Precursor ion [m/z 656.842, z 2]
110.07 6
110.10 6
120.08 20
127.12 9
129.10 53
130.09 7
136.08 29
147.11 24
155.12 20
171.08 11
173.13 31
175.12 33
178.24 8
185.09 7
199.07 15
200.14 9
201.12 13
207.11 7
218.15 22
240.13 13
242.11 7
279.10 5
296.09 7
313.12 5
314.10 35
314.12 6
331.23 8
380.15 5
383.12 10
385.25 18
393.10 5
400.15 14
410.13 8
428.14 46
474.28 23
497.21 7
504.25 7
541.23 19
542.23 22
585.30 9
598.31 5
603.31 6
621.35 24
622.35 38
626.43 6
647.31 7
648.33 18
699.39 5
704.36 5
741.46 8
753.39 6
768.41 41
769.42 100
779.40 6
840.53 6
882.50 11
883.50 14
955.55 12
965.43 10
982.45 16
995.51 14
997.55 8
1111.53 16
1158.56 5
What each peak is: y_1 +K at 147.11, y_2 +A at 218.15, y_3 +I at 331.23, y_9 at 995.51, y_10 +Y at 1158.56, b_1 +(+26)-K at 155.12, b_4 +YAD at 504.25, b_5 +V at 603.31, b_6 +T at 704.36, b_8 +YD at 982.45, y_1-H2O at 129.10, y_1-NH3 at 130.09, y_2-H2O at 200.14, y_2-NH3 at 201.12, b_5-H2O at 585.30, b_8-NH3 at 965.43, a_1 at 127.12, parent-NH3²⁺ at 648.33, int. TYD at 380.15, immonium Y at 136.08
Likeliest peptide: (+26)-KYADVTYDIAK
ID confidence: 90%
Mods: an acetaldehyde adduct on the N-terminus | Monoisotopic mass: 1311.6711 Da | Intensity explained: 29% | Cleavages seen: 8 of 10 | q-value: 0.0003 | Protein match: Phosphoribosylformylglycinamidine synthase (purL, A0A2G8IAN7) | Residues: 574-584 | Observed mass: 1311.669 Da | Order taken from the database: A3-D4, Y7-D8

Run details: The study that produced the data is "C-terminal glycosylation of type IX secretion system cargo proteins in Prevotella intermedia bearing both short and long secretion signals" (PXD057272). The sample material stems from Prevotella intermedia ATCC 25611 = DSM 20706. The sample: strain: ATCC 25611; medium: brain-heart infusion and tryptic soy broth with hemin, vitamin K and cysteine; time: 24 h growth. The proteins had been digested by trypsin. The measurements were made on Orbitrap Fusion Lumos.